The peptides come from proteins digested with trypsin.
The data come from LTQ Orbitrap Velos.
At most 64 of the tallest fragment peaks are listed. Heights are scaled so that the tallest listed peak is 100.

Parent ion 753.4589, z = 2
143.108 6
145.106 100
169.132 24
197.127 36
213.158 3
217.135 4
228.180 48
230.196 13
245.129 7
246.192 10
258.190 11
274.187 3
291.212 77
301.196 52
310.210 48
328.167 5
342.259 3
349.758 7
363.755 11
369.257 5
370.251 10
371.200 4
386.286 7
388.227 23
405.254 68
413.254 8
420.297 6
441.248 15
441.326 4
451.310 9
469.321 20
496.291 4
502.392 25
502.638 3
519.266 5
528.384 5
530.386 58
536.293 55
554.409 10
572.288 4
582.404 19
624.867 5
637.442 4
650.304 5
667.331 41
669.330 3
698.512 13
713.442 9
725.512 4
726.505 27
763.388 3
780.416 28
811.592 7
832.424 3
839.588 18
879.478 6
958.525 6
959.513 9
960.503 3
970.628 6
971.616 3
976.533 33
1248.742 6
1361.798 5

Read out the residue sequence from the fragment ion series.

Charge 2+ and m/z 753.4589 put the neutral mass of the precursor at 1504.903 Da.

y-ion ladder, read starting at the C-terminus, from H2O plus a proton (19.018):
y1 291.212: +272.194 = K(+144.10)
y2 405.254: +114.042 = N
y3 536.293: +131.039 = M
y4 667.331: +131.038 = M
y5 780.416: +113.085 = L/I
y6 879.478: +99.062 = V
y7 976.533: +97.055 = P
From the last y ion to the whole peptide (MH+): 529.38 = maybe K(+144.10) + L/I, after taking off the terminal +144.10; order not shown

Start at 1.007 (a proton) and follow the b series from the N-terminus:
b1 258.190: +257.183 = L/I with the terminal +144.10
b2 530.386: +272.196 = K(+144.10)
b4 726.505: +196.119 = maybe P + V; order not shown
b5 839.588: +113.083 = L/I
b6 970.628: +131.040 = M
MH+ minus water minus the last b ion: 517.27 = a stretch of undetermined residues

[iTRAQ4plex]-IK[iTRAQ4plex]PVLMMNK[iTRAQ4plex] is the matched peptide, and its calculated mass is 1504.920 Da. Telling L from I takes more than these masses.

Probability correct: 0.99
Fragment matches:
intact tag	145.106
int PV-CO	169.132
int PV	197.127
int VL	213.158
int LM-CO	217.135
a1	230.196
int LM	245.129
b1	258.190
y1-NH3	274.187
y1	291.212
int PVL	310.210
int K[iTRAQ4plex]P-CO	342.259
b4^2	363.755
int K[iTRAQ4plex]P	370.251
y2-NH3	388.227
y2	405.254
b5^2	420.297
int PVLM	441.248
int K[iTRAQ4plex]PV	469.321
a2	502.392
y3-NH3	519.266
b2	530.386
y3	536.293
int PVLMM	572.288
int K[iTRAQ4plex]PVL	582.404
y8^2	624.867
y4-NH3	650.304
y4	667.331
a4	698.512
b4	726.505
y5-NH3	763.388
y5	780.416
a5	811.592
b5	839.588
y6	879.478
y7-NH3	959.513
y7-NH3 13C	960.503
b6	970.628
b6 13C	971.616
y7	976.533